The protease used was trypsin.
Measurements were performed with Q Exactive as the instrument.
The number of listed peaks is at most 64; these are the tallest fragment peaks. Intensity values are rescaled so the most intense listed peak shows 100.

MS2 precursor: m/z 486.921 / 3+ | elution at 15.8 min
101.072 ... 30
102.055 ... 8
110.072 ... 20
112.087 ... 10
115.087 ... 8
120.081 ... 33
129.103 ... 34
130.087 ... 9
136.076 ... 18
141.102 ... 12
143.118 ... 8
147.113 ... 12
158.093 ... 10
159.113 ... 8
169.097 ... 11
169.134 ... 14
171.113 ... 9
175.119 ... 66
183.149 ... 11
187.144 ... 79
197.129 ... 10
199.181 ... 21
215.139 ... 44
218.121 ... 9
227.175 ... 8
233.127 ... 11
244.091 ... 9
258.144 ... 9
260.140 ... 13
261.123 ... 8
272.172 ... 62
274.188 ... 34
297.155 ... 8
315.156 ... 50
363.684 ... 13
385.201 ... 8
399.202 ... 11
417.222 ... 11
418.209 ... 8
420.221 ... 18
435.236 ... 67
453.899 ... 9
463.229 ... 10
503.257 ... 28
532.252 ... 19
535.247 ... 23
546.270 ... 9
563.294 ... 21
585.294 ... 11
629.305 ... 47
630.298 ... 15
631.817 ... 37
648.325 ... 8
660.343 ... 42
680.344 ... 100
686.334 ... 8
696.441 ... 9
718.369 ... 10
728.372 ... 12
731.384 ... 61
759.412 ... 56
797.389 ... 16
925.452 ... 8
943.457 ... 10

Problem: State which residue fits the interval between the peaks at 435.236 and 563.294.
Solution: Observed difference: 128.058. Matching residue: glutamine (Q). Residue mass: 128.059.

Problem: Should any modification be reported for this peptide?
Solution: None to report.

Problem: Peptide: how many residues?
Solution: Residues: 12.

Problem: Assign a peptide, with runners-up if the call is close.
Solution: VPYRPDPAQPYR
Probability correct: 99%

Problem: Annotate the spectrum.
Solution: 680.344 [y11 2+], 435.236 [y3], 175.119 [y1], 731.384 [y6], 629.305 [int. PYRPD], 631.817 [y10 2+], 101.072 [imm(Q)], 563.294 [y4], 532.252 [int. YRPD], 136.076 [imm(Y)], 169.134 [a2], 728.372 [b6], 417.222 [y3-H2O], 463.229 [y8-H2O 2+], 112.087 [imm(R-NH3)], 197.129 [b2], 943.457 [y8], 158.093 [y1-NH3], 218.121 [y3 2+], 546.270 [y4-NH3], 453.899 [y11 3+], 418.209 [y3-NH3], 925.452 [y8-H2O], 297.155 [int. PAQ]